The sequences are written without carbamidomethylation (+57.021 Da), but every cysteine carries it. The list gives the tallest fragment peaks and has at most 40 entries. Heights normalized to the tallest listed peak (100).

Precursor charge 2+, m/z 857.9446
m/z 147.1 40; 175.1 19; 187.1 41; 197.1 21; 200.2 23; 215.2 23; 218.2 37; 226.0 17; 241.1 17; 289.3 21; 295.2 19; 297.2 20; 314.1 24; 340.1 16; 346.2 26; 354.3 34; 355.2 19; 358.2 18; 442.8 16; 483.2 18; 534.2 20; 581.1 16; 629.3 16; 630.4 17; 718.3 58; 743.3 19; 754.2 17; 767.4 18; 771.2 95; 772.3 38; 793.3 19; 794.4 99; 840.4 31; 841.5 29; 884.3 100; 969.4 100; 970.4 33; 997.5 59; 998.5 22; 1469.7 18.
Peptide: [Carbamyl]-GGRGASQNIIPSSTGAAK
Conf.: leaning
Observed mass: 1713.875 Da
Peaks accounted for:
m/z 147.1 40 [y_1]; 175.1 19 [unassigned]; 187.1 41 [unassigned]; 197.1 21 [unassigned]; 200.2 23 [y_2-H2O]; 215.2 23 [unassigned]; 218.2 37 [y_2]; 226.0 17 [unassigned]; 241.1 17 [unassigned]; 289.3 21 [y_3]; 295.2 19 [unassigned]; 297.2 20 [b_3-NH3]; 314.1 24 [b_3]; 340.1 16 [unassigned]; 346.2 26 [y_4]; 354.3 34 [unassigned]; 355.2 19 [unassigned]; 358.2 18 [unassigned]; 442.8 16 [b_9^2]; 483.2 18 [unassigned]; 534.2 20 [y_6]; 581.1 16 [unassigned]; 629.3 16 [a_7]; 630.4 17 [unassigned]; 718.3 58 [y_8]; 743.3 19 [a_8]; 754.2 17 [b_8-NH3]; 767.4 18 [unassigned]; 771.2 95 [b_8]; 772.3 38 [b_8 M+1]; 793.3 19 [unassigned]; 794.4 99 [unassigned]; 840.4 31 [unassigned]; 841.5 29 [unassigned]; 884.3 100 [b_9]; 969.4 100 [unassigned]; 970.4 33 [unassigned]; 997.5 59 [b_10]; 998.5 22 [b_10 M+1]; 1469.7 18 [a_16].

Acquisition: The specimen is from Escherichia coli. Experimental condition: material: cells. The protease here was trypsin. The instrument used was Orbitrap Fusion Lumos. Fragment tolerance: 0.5 m/z.